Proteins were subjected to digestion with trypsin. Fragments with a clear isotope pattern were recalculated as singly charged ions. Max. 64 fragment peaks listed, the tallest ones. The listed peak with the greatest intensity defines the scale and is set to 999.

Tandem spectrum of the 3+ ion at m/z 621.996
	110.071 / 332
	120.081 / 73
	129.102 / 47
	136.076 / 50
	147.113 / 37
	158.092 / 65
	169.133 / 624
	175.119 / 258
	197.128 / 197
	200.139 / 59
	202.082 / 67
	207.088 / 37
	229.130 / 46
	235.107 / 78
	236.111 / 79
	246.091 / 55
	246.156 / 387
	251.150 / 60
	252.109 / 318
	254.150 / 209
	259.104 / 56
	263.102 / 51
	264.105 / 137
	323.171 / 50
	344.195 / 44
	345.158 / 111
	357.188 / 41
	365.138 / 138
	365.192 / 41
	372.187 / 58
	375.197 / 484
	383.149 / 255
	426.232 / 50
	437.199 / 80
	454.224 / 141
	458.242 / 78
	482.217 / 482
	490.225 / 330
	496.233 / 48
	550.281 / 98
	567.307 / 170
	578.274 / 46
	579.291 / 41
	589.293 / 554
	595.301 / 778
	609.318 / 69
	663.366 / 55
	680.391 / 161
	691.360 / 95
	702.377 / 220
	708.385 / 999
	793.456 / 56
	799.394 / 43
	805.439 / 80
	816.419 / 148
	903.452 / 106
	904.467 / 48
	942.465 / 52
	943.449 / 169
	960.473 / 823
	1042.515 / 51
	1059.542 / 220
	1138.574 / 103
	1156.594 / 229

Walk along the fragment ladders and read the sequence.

The 3+ precursor at m/z 621.996 corresponds to a neutral mass of 1862.966 Da.

y ions, from the C-terminus, starting at water plus a proton (19.018):
y1 175.119: +156.101 = R
y2 246.156: +71.037 = A
y3 375.197: +129.041 = E
y4 490.225: +115.028 = D
y5 589.293: +99.068 = V
y6 702.377: +113.084 = L/I
y7 816.419: +114.042 = N
y8 903.452: +87.033 = S
y9 960.473: +57.021 = G
y10 1059.542: +99.069 = V
y11 1156.594: +97.052 = P
Last y ion to whole peptide (MH+): 707.38 = residues left unassigned

The b-ion series, read from the N-terminus, with a start of 1.007 (one proton):
b2 252.109: +251.102 = a mass that would fit H + N
b3 383.149: +131.040 = M
b4 482.217: +99.068 = V
b5 595.301: +113.084 = L/I
b6 708.385: +113.084 = L/I
b7 805.439: +97.054 = P

Putting the steps together: <gap 251.102>MVLLPVGSNLVDEAR. This is not a full sequence. Leu and Ile weigh the same, so both are written L.

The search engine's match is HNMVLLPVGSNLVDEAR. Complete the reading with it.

251.102 Da is HN, whose residues add up to 251.102.
Total: 1862.967 Da calculated, 1862.966 Da from the precursor.

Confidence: 99%
Peak identities: b6 708.385 | y9 960.473 | b5 595.301 | int. PV-CO 169.133 | y5 589.293 | y3 375.197 | b4 482.217 | y2 246.156 | H immonium 110.071 | y4 490.225 | b2 252.109 | y1 175.119 | b3 383.149 | y11 1156.594 | y6 702.377 | y10 1059.542 | int. PVG 254.150 | int. PV 197.128 | a5 567.307 | y9-NH3 943.449 | a6 680.391 | y7 816.419 | a4 454.224 | b3-H2O 365.138 | int. NMV 345.158 | y8 903.452 | y11-H2O 1138.574 | b6-NH3 691.360 | b7 805.439 | int. NMVL 458.242 | int. SN 202.082 | y1-NH3 158.092 | int. GSNL 372.187 | int. GSN 259.104 | int. NM 246.091 | y9-H2O 942.465 | y10-NH3 1042.515 | b5-NH3 578.274 | y2-NH3 229.130 | y7-NH3 799.394 | y3-H2O 357.188